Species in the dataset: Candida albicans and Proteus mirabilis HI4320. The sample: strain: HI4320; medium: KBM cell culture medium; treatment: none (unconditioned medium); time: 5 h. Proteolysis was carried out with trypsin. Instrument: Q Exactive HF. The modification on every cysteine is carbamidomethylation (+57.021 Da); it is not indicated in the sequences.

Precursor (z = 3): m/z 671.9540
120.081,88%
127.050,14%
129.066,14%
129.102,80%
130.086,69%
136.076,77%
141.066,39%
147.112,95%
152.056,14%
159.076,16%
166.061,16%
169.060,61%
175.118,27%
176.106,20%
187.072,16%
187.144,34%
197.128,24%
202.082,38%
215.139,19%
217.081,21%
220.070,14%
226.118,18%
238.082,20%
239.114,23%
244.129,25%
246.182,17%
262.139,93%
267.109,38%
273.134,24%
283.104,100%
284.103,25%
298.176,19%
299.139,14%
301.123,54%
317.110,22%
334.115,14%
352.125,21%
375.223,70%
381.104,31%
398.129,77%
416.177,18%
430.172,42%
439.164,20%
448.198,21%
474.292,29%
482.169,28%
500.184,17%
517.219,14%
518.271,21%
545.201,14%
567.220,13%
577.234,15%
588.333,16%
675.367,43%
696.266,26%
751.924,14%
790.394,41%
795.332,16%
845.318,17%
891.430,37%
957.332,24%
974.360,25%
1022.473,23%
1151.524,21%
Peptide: EGNDFYHEMTDSNVLDK (very strong)
Mods: none | Mass error: -1.0 ppm | Intensity explained: 64% | Backbone bonds with an ion: 10 of 16 | Taxon: Proteus mirabilis | Neutral mass: 2012.840 Da | Order not shown by the fragments: E1-G2, N3-H7, M9-T10
Peak annotations: 147.112 y1; 262.139 y2; 375.223 y3; 474.292 y4; 588.333 y5; 675.367 y6; 790.394 y7; 1022.473 y9; 1151.524 y10; 187.072 b2; 129.102 y1-H2O; 130.086 y1-NH3; 244.129 y2-H2O; 169.060 b2-H2O; 283.104 b3-H2O; 398.129 b4-H2O; 545.201 b5-H2O; 845.318 b7-H2O; 974.360 b8-H2O; 159.076 a2; 202.082 internal SN; 217.081 internal TD; 239.114 internal HE-CO; 267.109 internal HE; 317.110 internal DSN; 416.177 internal DSNV; 430.172 internal YHE; 448.198 internal FYH; 120.081 immonium F; 136.076 immonium Y